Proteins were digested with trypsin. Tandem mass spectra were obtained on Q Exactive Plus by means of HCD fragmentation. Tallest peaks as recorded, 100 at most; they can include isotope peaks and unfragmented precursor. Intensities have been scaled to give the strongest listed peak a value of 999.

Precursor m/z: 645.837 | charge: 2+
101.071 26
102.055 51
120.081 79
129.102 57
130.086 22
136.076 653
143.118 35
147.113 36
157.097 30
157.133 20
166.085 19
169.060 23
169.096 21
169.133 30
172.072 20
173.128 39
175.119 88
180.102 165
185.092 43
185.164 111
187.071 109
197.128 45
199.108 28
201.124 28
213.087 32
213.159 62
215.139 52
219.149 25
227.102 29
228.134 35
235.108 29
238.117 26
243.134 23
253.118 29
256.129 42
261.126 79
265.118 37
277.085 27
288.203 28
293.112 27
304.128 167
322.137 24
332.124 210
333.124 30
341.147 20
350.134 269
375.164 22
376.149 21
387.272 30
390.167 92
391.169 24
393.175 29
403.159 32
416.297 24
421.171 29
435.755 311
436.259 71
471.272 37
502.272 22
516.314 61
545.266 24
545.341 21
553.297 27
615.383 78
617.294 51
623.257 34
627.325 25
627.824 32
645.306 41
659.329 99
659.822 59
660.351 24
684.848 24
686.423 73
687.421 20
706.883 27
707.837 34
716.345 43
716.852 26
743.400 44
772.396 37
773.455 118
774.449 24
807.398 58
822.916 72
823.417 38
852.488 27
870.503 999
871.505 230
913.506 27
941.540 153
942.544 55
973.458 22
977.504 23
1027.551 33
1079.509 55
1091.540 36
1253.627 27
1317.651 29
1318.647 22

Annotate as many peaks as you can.
a1+	102.055
Y immonium	136.076
int PS-CO	157.097
b2-H2O+	169.060
int AP	169.096
y1+	175.119
int PS	185.092
int VL-CO	185.164
b2+	187.071
int VL	213.159
int YA	235.108
int APS-H2O	238.117
int APS	256.129
y2+	288.203
a3+	322.137
b3-H2O+	332.124
b3-H2O+ 13C	333.124
b3+	350.134
y3+	387.272
a4+	393.175
b4-H2O+	403.159
b4+	421.171
y8++	435.755
y8++ 13C	436.259
y9++	471.272
y4+	516.314
y5+	615.383
y6+	686.423
y6+ 13C	687.421
y7+	773.455
y8-H2O+	852.488
y8+	870.503
y8+ 13C	871.505
y9+	941.540
y9+ 13C	942.544

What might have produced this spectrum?
EGYAPSAVEVLR, almost certain, 99%

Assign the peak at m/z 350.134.
The peak at m/z 350.134 is b3+: the first 3 residues (EGY), charge 1+.

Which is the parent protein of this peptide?
MHD1 domain-containing protein (AXG93_2997s1100, A0A176VSY2), residues 586 to 597 (not unique: other genes encoding it, 1).

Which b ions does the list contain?
b2, b3 and b4.

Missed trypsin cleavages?
Missed cleavages: none.